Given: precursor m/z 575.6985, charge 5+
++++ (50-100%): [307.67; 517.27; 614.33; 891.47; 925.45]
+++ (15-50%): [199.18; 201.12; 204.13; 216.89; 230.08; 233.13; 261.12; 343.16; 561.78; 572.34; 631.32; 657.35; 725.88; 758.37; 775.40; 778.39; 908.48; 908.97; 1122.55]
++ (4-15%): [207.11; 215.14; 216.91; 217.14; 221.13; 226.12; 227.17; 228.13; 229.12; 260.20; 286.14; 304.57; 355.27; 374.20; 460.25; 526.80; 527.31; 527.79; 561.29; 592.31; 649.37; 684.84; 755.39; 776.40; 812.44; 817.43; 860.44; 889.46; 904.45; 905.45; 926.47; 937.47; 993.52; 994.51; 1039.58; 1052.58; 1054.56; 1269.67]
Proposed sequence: HRLELYNLTKEDFVGIGMGSPGAVDR (prob. 0.90)
Modifications: none
Molecular formula: C126H200N36O39S
Precursor error: +2.3 ppm
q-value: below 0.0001
From protein: Glucose kinase (glk, A4PGE2)
Location: 29-54
Organism: Streptococcus mutans
Precursor neutral mass: 2873.456 Da
Labelled peaks:
460.25	y4
517.27	y5
614.33	y6
307.67	y6^2
758.37	y8
649.37	b5
812.44	b6
926.47	b7
1039.58	b8
908.48	b15^2
993.52	b17^2
1122.55	b20-17^2
226.12	PGA internal
228.13	GIG internal
286.14	AVD internal
343.16	GAVD internal

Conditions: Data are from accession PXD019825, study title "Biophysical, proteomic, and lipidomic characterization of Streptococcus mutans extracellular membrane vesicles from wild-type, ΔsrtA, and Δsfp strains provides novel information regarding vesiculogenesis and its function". Sample species: Streptococcus mutans serotype C. Recorded for this sample: material: cytoplasmic membrane; medium: Terleckyj defined medium; genotype: srtA deletion. Proteins were proteolysed with trypsin. For these measurements the instrument was Q Exactive HF.